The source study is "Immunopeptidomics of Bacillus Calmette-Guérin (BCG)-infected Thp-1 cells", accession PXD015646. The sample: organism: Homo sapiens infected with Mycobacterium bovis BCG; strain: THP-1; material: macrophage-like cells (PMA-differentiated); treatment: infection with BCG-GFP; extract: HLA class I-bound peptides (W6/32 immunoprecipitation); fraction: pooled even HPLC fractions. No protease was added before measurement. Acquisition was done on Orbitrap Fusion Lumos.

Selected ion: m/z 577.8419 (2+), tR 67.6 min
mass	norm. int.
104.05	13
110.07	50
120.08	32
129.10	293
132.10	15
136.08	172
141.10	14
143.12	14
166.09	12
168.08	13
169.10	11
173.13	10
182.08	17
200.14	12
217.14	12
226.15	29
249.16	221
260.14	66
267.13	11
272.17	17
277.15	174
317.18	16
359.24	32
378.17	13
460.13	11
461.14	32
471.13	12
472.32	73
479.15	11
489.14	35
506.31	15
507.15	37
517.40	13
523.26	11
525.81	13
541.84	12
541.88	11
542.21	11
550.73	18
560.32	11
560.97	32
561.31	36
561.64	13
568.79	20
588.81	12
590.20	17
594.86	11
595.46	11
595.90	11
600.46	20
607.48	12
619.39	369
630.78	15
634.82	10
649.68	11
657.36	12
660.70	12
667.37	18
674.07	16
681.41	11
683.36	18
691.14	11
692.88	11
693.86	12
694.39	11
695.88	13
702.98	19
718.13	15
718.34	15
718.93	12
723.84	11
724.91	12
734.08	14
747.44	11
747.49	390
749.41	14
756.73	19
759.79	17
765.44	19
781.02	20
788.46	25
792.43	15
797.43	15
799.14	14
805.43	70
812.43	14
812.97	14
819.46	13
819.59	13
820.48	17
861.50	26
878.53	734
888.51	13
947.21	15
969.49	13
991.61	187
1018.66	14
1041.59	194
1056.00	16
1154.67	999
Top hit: YLMKFLARL, probability 99%
Molecular formula: C56H91N13O11S | Error: +0.9 ppm | Bond coverage: 7 of 8 | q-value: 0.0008
Peak identities:
132.10 → y1
359.24 → y3
472.32 → y4
619.39 → y5
747.49 → y6
878.53 → y7
991.61 → y8
277.15 → b2
683.36 → b5
861.50 → y7-17
249.16 → a2
1154.67 → p
260.14 → int(MK)
104.05 → imm. M
120.08 → imm. F
136.08 → imm. Y